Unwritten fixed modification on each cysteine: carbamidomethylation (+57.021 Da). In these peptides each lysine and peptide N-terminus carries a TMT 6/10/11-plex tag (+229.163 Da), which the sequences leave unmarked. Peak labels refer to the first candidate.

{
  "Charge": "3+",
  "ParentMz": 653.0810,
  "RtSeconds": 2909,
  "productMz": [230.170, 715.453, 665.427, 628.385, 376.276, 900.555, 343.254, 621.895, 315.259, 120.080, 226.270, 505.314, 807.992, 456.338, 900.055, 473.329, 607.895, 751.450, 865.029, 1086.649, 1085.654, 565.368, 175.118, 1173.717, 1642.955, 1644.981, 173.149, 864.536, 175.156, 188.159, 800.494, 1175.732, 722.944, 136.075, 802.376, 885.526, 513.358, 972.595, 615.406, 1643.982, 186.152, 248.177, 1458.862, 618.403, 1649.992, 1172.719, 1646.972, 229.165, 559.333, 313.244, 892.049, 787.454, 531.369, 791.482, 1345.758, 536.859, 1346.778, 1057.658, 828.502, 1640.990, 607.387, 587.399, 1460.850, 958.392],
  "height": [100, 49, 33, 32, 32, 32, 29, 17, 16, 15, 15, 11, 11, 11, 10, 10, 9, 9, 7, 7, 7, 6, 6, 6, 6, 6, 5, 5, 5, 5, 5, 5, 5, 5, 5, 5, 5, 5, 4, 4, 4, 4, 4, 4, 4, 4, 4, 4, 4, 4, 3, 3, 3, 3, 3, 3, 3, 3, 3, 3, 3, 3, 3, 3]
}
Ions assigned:
376.276: y1 +K
505.314: y2 +E
618.403: y3 +L
715.453: y4 +P
536.859: y5^2 +K
565.368: y6^2 +G
665.427: y8^2 +SL
722.944: y9^2 +N(deam)
751.450: y10^2 +G
807.992: y11^2 +I
343.254: b1 +L
456.338: b2 +I
513.358: b3 +G
628.385: b4 +N(deam)
828.502: b6 +SL
885.526: b7 +G
621.895: b8^2 +K
791.482: b11^2 +PLE
315.259: a1
230.170: cleaved tag
Proposed peptide: LIGN(deam)SLGKPLEK
Match confidence: 0.99
Modifications: deamidation on N4
Intensity explained: 60%
Cleavages seen: 10 of 11
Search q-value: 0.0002
Protein match: Rab3 GTPase-activating protein catalytic subunit (RAB3GAP1, Q15042)
Organism: Homo sapiens
Measured neutral mass: 1956.221 Da

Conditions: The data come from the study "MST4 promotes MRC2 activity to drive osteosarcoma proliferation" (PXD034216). Source organism: Homo sapiens. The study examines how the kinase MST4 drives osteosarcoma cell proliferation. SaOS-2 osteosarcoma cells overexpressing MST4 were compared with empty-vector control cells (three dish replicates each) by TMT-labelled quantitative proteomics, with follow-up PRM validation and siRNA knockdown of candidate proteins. Sample conditions: strain: SaOS-2; material: osteosarcoma cells; tmt mix: MST4 overexpression and empty vector control, three replicates each. Proteins were proteolysed with trypsin. Mass spectrometer Orbitrap Fusion, fragmentation HCD.